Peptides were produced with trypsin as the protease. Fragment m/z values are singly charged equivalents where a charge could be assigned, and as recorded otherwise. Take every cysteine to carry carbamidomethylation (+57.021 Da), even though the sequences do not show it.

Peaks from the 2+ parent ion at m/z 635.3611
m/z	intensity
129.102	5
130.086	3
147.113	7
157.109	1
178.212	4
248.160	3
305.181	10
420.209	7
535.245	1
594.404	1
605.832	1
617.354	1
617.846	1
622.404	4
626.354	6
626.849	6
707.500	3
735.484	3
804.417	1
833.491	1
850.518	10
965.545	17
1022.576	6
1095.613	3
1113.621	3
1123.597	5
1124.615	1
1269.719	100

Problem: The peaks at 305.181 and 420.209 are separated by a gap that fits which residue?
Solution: Here the gap is 115.028, a match for aspartate (D) with its residue mass of 115.027.

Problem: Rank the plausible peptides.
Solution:
1) RPLVGVIDDGTK - 0.99

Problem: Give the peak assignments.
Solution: 129.102 y1-H2O; 130.086 y1-NH3; 147.113 y1; 248.160 y2; 305.181 y3; 420.209 y4; 535.245 y5; 622.404 b6; 626.354 prec-H2O²⁺; 626.849 prec-NH3²⁺; 735.484 b7; 804.417 y8; 833.491 b8-NH3; 850.518 b8; 965.545 b9; 1022.576 b10; 1095.613 y11-H2O; 1113.621 y11; 1123.597 b11; 1269.719 prec

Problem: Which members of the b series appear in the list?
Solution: b6, b7, b8, b9, b10 and b11.

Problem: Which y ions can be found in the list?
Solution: y1, y2, y3, y4, y5, y8 and y11.

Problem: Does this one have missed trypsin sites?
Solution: No site was missed.

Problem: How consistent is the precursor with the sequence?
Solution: Compared with the calculated m/z (635.3617), the error amounts to -0.9 ppm.